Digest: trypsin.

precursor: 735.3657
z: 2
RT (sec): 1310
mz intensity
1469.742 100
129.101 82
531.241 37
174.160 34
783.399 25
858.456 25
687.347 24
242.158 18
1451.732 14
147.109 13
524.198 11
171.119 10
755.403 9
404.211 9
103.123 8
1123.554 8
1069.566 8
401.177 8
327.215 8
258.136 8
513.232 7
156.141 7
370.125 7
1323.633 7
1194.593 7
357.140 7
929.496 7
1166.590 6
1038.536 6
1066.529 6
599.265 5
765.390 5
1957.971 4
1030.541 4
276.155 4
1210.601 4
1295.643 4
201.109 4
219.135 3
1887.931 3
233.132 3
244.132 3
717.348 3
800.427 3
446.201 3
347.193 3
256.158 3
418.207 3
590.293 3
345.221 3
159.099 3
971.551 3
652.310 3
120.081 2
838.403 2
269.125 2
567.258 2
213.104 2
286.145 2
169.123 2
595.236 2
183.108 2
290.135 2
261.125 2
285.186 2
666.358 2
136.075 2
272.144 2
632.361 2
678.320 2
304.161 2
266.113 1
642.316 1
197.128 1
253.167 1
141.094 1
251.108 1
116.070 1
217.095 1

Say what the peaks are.
y2 +EK (276.155) | y3 +A (347.193) | y4 +G (404.211) | y5 +W (590.293) | y6 +P (687.347) | y7 +L (800.427) | y10 +PAT (1069.566) | b3 +ERD (401.177) | b7 (783.399) | b9 +PW (1066.529) | b10 +G (1123.554) | b11 +A (1194.593) | b12 +E (1323.633) | y1-H2O (129.101) | y11-H2O (1166.590) | b2-NH3 (269.125) | b6-H2O (652.310) | b7-H2O (765.390) | a7 (755.403) | a9 (1038.536) | a12 (1295.643) | prec (1469.742)

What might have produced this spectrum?
ERDPATLPWGAEK
ID confidence: good
Close rivals: none

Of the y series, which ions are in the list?
y2, y3, y4, y5, y6, y7 and y10.

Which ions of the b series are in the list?
b3, b7, b9, b10, b11 and b12.

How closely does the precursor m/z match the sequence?
From the calculated m/z, 735.3728, an error of -9.7 ppm follows.

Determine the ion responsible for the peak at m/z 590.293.
mz=590.293; ion=y5; description=the last 5 residues (WGAEK), charge 1+